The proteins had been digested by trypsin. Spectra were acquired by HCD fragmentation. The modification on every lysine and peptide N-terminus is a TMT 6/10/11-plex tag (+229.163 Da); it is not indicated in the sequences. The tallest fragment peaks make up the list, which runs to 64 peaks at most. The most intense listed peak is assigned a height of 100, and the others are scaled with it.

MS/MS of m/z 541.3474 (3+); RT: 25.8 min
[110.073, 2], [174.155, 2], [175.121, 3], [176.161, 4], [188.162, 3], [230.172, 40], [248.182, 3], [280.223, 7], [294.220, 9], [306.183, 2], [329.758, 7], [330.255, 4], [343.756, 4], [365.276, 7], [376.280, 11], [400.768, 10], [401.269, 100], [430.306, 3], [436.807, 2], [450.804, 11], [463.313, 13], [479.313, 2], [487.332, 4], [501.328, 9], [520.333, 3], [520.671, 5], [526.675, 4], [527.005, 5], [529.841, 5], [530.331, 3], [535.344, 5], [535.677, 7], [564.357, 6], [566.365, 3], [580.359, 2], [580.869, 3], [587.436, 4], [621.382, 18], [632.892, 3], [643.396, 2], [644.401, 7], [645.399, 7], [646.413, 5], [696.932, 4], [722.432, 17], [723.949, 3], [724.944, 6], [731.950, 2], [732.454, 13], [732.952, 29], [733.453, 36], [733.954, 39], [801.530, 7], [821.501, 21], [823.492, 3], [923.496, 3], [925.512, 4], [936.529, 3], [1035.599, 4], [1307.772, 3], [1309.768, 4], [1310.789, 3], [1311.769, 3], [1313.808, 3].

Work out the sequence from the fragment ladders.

The neutral mass of the precursor (m/z 541.3474, 3+) is 1621.020 Da.

y-ion ladder, read starting at the C-terminus, from H2O plus a proton (19.018):
y1 376.280: +357.262 = K(+229.16)
y2 463.313: +87.033 = S
y3 564.357: +101.044 = T
y4 621.382: +57.025 = G
y5 722.432: +101.050 = T
y6 821.501: +99.069 = V
y7 936.529: +115.028 = D
y8 1035.599: +99.070 = V
Whole peptide (MH+) minus the last y ion: 586.43 = K(+229.16) with the terminal +229.16

b series (read from the N-terminus; start 1.007, a proton):
b1 587.436: +586.429 = K(+229.16) with the terminal +229.16
b3 801.530: +214.094 = tentatively D + V, order unknown

KVDVTGTSK matches; calculated mass 1621.002 Da.

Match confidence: 0.99
Fragment matches: 230.172 is tag ion; 294.220 is b1(2+); 343.756 is b2(2+); 376.280 is y1; 401.269 is b3(2+); 450.804 is b4(2+); 463.313 is y2; 501.328 is b5(2+); 529.841 is b6(2+); 535.344 is parent-18(3+); 535.677 is parent-17(3+); 564.357 is y3; 580.359 is b7(2+); 587.436 is b1; 621.382 is y4; 722.432 is y5; 801.530 is b3; 821.501 is y6; 936.529 is y7; 1035.599 is y8